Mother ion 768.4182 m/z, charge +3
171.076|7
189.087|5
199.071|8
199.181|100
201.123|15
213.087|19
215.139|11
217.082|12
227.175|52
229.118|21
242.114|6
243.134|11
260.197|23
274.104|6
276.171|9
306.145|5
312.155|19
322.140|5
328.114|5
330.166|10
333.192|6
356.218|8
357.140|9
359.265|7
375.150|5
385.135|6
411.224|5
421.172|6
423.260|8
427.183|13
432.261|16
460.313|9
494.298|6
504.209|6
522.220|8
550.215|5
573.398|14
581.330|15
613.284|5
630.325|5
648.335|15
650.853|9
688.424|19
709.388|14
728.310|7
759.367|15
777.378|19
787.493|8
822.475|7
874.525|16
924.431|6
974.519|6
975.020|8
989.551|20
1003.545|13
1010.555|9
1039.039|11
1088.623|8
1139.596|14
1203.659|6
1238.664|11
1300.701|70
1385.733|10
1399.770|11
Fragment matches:
y2 260.20
y3 359.27
y4 460.31
y5 573.40
y6 688.42
y7 787.49
y8 874.53
y9 989.55
y10 1088.62
y12 1300.70
y12(2+) 650.85
y13 1399.77
y18(2+) 974.52
y19(2+) 1039.04
b2 227.18
b3 356.22
b9 1003.55
a2 199.18
internal ES-CO 189.09
internal ES-H2O 199.07
internal TV 201.12
internal PD 213.09
internal LT 215.14
internal ES 217.08
internal DL 229.12
internal LE 243.13
internal SEG 274.10
internal FK 276.17
internal VPD 312.16
internal LES 330.17
internal GFK 333.19
internal VPDV 411.22
internal SEGF 421.17
internal PDVD 427.18
internal GFKV 432.26
internal PDVDSV 613.28
y18(2+) isotope 975.02
Proposed peptide: LLESEGFKVPDVDSVDLTVLK (0.99)
Mass error: +0.9 ppm
Backbone bonds with an ion: 13 of 20
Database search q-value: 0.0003
Source protein: Arginine--tRNA ligase (argS, A3DGS4)
Protein positions: 457-477
Order not fixed by the main ion series: S4-K8, P10-D11, L20-K21

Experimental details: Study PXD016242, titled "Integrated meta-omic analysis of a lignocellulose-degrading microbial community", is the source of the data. Conditions of this sample: organism: SEM1b microbial consortium (Ruminiclostridium thermocellum, Coprothermobacter proteolyticus, Methanothermobacter thermautotrophicus and others); material: cells from culture; medium: spruce cellulose medium; time: 23 h. The protease here was trypsin. These are HCD spectra acquired on Q Exactive.